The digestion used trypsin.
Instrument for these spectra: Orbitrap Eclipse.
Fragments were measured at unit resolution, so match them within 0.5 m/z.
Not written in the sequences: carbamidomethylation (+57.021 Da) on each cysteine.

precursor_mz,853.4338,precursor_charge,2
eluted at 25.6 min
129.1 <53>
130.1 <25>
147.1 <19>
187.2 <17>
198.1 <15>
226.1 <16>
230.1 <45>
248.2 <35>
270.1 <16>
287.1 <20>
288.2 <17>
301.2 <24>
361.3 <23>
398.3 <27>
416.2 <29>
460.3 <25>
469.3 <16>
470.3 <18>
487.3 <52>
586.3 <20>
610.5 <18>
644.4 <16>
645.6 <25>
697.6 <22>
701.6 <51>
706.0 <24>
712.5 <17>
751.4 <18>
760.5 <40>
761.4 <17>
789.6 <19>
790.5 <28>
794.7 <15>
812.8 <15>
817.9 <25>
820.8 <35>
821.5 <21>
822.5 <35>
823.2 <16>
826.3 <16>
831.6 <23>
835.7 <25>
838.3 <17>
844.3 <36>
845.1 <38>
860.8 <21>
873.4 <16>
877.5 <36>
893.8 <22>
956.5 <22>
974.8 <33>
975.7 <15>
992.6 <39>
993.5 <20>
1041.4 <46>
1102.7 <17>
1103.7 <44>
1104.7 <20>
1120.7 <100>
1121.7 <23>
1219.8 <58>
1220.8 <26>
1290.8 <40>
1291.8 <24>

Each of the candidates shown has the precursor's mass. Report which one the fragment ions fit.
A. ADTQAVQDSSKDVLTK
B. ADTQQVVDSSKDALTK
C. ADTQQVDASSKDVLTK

It is A, ADTQAVQDSSKDVLTK. b and y ions that find a matching peak: 19 for A, 10 for B and 13 for C.

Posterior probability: 99%
Interpreted peaks: 129.1 y1-18, 147.1 y1, 187.2 b2, 248.2 y2, 288.2 b3, 361.3 y3, 398.3 b4-18, 416.2 b4, 460.3 y4, 469.3 b5-18, 470.3 b5-17, 487.3 b5, 586.3 b6, 610.5 y11^2, 760.5 y14^2, 790.5 y7, 817.9 y15^2, 844.3 parent-18^2, 877.5 y8, 992.6 y9, 993.5 y9 13C, 1120.7 y10, 1121.7 y10 13C, 1219.8 y11, 1220.8 y11 13C, 1290.8 y12, 1291.8 y12 13C